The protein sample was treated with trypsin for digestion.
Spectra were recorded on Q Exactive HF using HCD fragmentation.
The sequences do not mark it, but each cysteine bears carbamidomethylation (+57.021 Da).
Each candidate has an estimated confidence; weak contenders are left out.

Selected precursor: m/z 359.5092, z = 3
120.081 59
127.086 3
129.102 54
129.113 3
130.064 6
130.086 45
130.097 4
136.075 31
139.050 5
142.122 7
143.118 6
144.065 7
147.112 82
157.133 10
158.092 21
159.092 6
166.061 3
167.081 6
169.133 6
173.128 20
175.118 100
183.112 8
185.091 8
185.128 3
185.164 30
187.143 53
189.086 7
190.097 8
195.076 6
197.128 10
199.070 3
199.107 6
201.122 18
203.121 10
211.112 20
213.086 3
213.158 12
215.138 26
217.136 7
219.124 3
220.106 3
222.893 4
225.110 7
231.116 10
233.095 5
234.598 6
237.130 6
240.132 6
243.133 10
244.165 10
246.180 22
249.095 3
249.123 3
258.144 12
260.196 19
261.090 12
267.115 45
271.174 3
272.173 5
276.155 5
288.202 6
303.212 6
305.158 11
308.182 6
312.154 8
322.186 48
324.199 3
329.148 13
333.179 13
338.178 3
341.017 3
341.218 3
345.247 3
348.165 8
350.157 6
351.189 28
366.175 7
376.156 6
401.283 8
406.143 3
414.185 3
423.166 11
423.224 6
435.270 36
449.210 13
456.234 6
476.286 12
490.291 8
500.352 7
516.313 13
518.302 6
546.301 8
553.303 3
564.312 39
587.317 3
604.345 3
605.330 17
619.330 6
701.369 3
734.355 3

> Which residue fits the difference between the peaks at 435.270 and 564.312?
The residue mass of glutamate (E) is 129.043, which matches the gap of 129.042.

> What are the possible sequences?
M[Oxidation]EVHELFR 98%

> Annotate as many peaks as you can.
{"120.081": "imm F", "129.113": "imm R", "158.092": "y1-NH3", "175.118": "y1", "213.086": "b2-CH4SO", "305.158": "y2-NH3", "312.154": "b3-CH4SO", "322.186": "y2", "338.178": "parent-CH4SO+++", "348.165": "int. EVH-H2O", "351.189": "y5++", "366.175": "int. EVH", "376.156": "b3", "435.270": "y3", "449.210": "b4-CH4SO", "456.234": "y7-H2O++", "546.301": "y4-H2O", "564.312": "y4", "701.369": "y5"}

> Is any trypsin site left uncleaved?
No missed sites.

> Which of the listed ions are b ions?
b3.